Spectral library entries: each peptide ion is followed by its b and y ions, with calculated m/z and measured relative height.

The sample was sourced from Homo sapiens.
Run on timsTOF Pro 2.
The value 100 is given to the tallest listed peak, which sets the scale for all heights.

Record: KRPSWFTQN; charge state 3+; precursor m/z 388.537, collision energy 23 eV
133.061	7	y1
261.119	51	y2
285.203	88	b2
328.187	69	b5 2+
401.722	100	b6 2+
452.245	90	b7 2+
469.288	41	b4
509.235	27	y4
516.275	56	b8 2+
655.367	71	b5
802.436	40	b6
879.400	45	y7
903.484	40	b7

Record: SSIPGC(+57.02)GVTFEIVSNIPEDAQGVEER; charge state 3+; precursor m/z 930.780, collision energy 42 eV
288.155	52	b3
433.204	100	y3
565.260	91	y10 2+
589.294	76	y5
717.353	79	y6
758.350	63	b8
788.390	39	y7
859.398	34	b9
1006.466	49	b10
1032.459	58	y9
1129.512	39	y10
1242.596	39	y11
1248.593	80	b12
1347.661	69	b13

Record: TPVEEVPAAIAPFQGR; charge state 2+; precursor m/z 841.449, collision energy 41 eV
298.176	9	b3
360.199	11	y3
427.219	19	b4
507.267	9	y4
556.261	38	b5
604.320	19	y5
655.330	20	b6
675.357	7	y6
752.383	8	b7
788.441	12	y7
823.420	15	b8
859.478	9	y8
894.457	12	b9
930.516	8	y9
1007.541	4	b10
1027.568	100	y10
1078.578	7	b11
1126.637	11	y11
1175.631	3	b12
1255.679	11	y12
1384.722	7	y13

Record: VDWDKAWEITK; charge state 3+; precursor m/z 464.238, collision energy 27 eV
248.160	66	y2
361.245	61	y3
490.287	58	y4
495.766	60	y8 2+
588.806	100	y9 2+
646.320	91	y10 2+
676.366	76	y5
747.404	49	y6
875.499	54	y7
990.525	54	y8

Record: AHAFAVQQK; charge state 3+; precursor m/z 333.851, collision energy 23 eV
280.140	51	b3
403.230	55	y3
427.209	26	b4
427.219	5	b8 2+
498.246	58	b5
502.298	100	y4
573.336	30	y5

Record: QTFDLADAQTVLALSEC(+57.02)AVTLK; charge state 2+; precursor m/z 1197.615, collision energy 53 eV
361.245	63	y3
460.313	42	y4
492.209	100	b4
605.293	87	b5
676.330	41	b6
791.357	31	b7
820.423	47	y7
907.455	26	y8
990.453	42	b9
1020.539	53	y9
1091.500	34	b10
1091.577	36	y10
1190.569	49	b11
1204.661	36	y11
1303.729	42	y12

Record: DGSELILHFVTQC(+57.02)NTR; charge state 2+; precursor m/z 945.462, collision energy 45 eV
260.088	68	b3
276.167	13	y2
389.130	54	b4
502.214	59	b5
550.240	41	y4
615.298	100	b6
678.299	27	y5
728.383	32	b7
779.346	66	y6
865.441	40	b8
878.415	76	y7
1012.510	56	b9
1025.483	11	y8
1111.578	20	b10
1162.542	93	y9
1212.626	30	b11
1275.626	54	y10

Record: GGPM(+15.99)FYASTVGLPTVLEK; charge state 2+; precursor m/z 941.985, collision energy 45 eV
506.207	86	b5
669.270	49	b6
686.408	63	y6
827.339	100	b8
856.514	80	y8
955.582	22	y9
1143.662	41	y11
1197.561	72	b12
1214.699	22	y12
1524.831	22	y14

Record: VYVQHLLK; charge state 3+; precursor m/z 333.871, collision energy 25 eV
362.207	25	b3
373.281	42	y3
490.266	24	b4
510.340	98	y4
638.398	100	y5
737.467	67	y6
740.409	29	b6